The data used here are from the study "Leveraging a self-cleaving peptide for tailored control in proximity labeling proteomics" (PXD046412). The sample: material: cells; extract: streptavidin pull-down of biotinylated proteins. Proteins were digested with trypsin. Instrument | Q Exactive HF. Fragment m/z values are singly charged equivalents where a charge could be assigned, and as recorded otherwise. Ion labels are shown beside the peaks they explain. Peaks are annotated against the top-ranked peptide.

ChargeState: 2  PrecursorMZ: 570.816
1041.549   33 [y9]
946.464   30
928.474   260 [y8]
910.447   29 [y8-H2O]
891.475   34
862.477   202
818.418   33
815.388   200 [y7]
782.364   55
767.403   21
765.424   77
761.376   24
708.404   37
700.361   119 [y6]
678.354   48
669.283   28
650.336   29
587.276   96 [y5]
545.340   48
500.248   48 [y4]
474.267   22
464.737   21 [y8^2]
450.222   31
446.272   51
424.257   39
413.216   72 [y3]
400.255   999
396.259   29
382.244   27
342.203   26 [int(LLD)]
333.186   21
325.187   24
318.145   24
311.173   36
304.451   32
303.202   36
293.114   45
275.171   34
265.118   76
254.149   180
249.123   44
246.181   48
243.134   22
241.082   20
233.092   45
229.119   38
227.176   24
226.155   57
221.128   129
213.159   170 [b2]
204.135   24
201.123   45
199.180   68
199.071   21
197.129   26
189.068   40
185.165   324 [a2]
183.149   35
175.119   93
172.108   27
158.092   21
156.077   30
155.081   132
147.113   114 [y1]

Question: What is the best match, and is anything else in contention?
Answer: VLLDLSSHEK [99%]

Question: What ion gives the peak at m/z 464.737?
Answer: The ion at m/z 464.737 is y8^2, corresponding to the last 8 residues (LDLSSHEK), charge 2+.

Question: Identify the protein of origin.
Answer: Symplekin (SYMPK, Q92797), residues 716 to 725.

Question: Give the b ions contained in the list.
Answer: b2.

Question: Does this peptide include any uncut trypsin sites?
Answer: None were missed.